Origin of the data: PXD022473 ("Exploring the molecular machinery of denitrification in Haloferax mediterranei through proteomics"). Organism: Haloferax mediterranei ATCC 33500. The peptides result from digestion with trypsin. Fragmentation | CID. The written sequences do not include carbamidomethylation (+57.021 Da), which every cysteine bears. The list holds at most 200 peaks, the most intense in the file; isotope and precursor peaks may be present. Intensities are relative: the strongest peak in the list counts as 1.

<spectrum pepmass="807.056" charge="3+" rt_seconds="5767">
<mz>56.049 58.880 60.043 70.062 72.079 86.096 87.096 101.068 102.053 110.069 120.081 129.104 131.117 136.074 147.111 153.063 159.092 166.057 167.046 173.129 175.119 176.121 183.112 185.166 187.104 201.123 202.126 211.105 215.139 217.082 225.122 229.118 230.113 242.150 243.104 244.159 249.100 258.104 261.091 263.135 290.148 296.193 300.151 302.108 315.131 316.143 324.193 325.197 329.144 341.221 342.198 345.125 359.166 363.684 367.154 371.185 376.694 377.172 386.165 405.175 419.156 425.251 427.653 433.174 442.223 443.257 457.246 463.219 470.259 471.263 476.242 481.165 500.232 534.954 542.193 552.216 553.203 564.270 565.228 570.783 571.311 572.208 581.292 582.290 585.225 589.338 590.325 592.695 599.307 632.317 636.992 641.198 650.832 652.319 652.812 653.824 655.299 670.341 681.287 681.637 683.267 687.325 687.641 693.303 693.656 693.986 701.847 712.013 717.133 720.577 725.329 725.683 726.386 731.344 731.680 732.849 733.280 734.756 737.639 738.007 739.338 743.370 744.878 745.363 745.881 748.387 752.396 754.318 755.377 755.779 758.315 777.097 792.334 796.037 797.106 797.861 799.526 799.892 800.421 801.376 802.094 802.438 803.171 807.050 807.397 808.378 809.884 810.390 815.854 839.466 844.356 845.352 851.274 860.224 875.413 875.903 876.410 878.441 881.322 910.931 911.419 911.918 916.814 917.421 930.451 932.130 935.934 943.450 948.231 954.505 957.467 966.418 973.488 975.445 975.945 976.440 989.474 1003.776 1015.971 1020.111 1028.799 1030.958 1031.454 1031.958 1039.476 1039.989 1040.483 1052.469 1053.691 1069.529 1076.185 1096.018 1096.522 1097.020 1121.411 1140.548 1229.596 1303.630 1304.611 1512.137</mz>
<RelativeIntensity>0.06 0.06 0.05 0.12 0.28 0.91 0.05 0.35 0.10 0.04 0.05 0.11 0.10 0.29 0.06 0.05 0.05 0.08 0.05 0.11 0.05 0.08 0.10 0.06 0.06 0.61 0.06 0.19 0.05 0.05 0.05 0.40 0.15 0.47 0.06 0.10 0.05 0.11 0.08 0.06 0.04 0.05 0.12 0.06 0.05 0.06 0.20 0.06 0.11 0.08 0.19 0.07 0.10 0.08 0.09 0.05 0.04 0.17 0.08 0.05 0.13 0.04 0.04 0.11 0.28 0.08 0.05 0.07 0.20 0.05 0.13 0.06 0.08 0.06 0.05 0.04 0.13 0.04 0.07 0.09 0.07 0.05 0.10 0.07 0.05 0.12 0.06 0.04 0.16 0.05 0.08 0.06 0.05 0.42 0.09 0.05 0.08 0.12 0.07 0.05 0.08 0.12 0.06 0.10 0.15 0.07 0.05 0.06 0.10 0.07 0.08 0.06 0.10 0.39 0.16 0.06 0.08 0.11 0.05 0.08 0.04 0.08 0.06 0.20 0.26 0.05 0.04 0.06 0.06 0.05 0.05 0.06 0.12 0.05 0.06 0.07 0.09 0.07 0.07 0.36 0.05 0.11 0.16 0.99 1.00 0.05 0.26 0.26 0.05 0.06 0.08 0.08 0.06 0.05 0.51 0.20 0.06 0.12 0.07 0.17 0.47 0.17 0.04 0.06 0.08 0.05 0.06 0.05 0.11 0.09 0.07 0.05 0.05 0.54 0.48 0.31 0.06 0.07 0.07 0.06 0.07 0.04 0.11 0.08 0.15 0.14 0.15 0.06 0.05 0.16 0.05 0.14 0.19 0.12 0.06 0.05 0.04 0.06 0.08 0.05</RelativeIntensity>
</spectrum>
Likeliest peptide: EVLQEAMESVYADDLHLVSDR
Conf.: near certain, 99%
Calculated mass: 2418.1373 Da
Matched intensity: 48%
Measured neutral mass: 2418.146 Da
Order not shown by the fragments: E1-V2
Explained peaks: 60.04 -> S immonium, 72.08 -> V immonium, 86.10 -> L/I immonium, 102.05 -> a1, 110.07 -> H immonium, 136.07 -> Y immonium, 175.12 -> y1, 201.12 -> a2, 202.13 -> a2+i, 211.11 -> b2-18, 217.08 -> int. ES, 229.12 -> b2, 230.11 -> y4-17^2, 242.15 -> int. LQ, 261.09 -> int. ME, 290.15 -> y2, 324.19 -> b3-18, 325.20 -> b3-18+i, 329.14 -> int. QEA, 342.20 -> b3, 359.17 -> y3-18, 377.17 -> y3, 419.16 -> int. AMES, 470.26 -> b4, 471.26 -> b4+i, 476.24 -> y4, 570.78 -> y10^2, 571.31 -> y5-18, 581.29 -> b5-18, 582.29 -> b5-18+i, 589.34 -> y5, 599.31 -> b5, 652.32 -> y11^2, 670.34 -> b6, 701.85 -> y12^2, 726.39 -> y6, 745.36 -> y13^2, 801.38 -> b7, 807.05 -> precursor^3, 809.88 -> y14^2, 810.39 -> y14^2+i, 839.47 -> y7, 875.41 -> y15^2, 910.93 -> y16^2, 954.51 -> y8, 975.45 -> y17^2, 975.95 -> y17^2+i, 976.44 -> y17^2+2i, 1030.96 -> y18-17^2, 1039.48 -> y18^2, 1069.53 -> y9, 1096.02 -> y19^2, 1096.52 -> y19^2+i, 1097.02 -> y19^2+2i, 1140.55 -> y10, 1303.63 -> y11